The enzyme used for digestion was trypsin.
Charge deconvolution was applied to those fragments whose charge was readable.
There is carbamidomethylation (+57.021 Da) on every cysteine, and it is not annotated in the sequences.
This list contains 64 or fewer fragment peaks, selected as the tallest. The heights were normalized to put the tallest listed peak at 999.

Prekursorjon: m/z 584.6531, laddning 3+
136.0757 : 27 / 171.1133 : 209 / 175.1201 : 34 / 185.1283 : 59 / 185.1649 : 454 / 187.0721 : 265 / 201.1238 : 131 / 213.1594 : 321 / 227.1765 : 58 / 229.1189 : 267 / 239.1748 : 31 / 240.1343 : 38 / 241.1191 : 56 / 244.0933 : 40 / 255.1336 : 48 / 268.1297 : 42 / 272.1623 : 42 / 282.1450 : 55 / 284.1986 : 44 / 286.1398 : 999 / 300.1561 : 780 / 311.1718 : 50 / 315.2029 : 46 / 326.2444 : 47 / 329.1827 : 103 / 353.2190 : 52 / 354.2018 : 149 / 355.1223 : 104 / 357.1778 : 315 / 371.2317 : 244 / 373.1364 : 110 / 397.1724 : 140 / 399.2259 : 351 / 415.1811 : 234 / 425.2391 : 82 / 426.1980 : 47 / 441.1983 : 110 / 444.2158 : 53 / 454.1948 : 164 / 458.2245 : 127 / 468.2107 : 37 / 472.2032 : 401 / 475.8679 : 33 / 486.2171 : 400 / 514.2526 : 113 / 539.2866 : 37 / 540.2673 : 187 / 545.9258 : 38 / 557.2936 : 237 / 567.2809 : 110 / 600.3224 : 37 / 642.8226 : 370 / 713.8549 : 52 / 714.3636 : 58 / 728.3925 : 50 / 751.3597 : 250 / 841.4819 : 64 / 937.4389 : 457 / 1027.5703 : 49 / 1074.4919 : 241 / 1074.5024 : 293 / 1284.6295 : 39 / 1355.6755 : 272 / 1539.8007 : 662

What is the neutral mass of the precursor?
1750.937 Da = 3 × (m/z − 1.00728).

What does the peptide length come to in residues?
Number of residues: 16.

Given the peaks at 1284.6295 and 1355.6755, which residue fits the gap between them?
Subtraction gives 71.0460, which matches the residue mass of alanine (A) (71.0371).

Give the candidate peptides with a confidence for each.
LVLAAPLHWSTASTER
ID confidence: almost certain, 99%

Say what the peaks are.
175.1201 is y1; 185.1649 is a2; 213.1594 is b2; 240.1343 is AAP internal; 282.1450 is y5++; 284.1986 is VLA internal; 326.2444 is b3; 353.2190 is LAAP internal; 642.8226 is y11++; 713.8549 is y13++; 751.3597 is y7; 937.4389 is y8; 1074.4919 is y9; 1284.6295 is y11; 1355.6755 is y12; 1539.8007 is y14

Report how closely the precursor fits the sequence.
Calculated m/z 584.6528 implies an error of +0.5 ppm.

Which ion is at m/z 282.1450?
The annotation at m/z 282.1450 is y5++, which stands for the last 5 residues (ASTER), charge 2+.

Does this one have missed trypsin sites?
None present.

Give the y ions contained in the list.
y1, y5, y7, y8, y9, y11, y12, y13 and y14.